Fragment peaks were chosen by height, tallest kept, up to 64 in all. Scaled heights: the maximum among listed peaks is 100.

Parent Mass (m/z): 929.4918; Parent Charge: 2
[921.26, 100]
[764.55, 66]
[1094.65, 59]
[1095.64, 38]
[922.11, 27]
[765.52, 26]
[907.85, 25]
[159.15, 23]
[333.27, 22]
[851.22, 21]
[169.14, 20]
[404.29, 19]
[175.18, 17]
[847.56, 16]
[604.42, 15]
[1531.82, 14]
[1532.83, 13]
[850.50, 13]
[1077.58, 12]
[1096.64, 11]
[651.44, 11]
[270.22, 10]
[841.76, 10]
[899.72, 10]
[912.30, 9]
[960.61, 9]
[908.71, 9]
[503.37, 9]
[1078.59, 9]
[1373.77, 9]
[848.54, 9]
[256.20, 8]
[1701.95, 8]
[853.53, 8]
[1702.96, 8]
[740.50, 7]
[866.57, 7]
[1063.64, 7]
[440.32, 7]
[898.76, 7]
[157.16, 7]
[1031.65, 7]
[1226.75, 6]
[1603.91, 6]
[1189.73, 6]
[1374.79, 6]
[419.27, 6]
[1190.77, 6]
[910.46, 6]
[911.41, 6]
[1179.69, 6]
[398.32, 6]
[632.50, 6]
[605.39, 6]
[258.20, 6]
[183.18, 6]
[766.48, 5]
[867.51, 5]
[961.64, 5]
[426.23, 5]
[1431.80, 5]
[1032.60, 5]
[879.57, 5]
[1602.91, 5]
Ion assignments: 175.18 [y1], 651.44 [y6], 764.55 [y7], 879.57 [y8], 440.32 [y8++], 1063.64 [y10], 1226.75 [y11], 1373.77 [y12], 1701.95 [y16], 632.50 [b6], 866.57 [b8], 1094.65 [b10], 157.16 [y1-H2O], 419.27 [y3-NH3], 1077.58 [b10-NH3], 1189.73 [b11-H2O], 1179.69 [a11], 604.42 [a6 or b11++], 765.52 [y7 isotope], 1078.59 [b10-NH3 isotope], 1095.64 [b10 isotope], 1374.79 [y12 isotope], 1702.96 [y16 isotope]
Putative IDs: {"RATGVFYALDLGGTNFR": "99%"}
Molecular formula: C84H128N24O24
Theoretical neutral mass: 1856.9533 Da
Precursor error: +8.5 ppm
Matched intensity: 40%

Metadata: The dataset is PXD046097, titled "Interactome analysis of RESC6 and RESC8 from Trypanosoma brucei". This one is from Trypanosoma brucei. Experimental condition: strain: procyclic form 29-13; material: mitochondrial extract; extract: streptavidin pulldown of biotinylated proteins; genotype: parental (no TurboID). Proteins were cut into peptides with trypsin. Note that the data were acquired on Orbitrap Fusion Lumos with HCD fragmentation. MS2 resolution: low (0.5 m/z tolerance).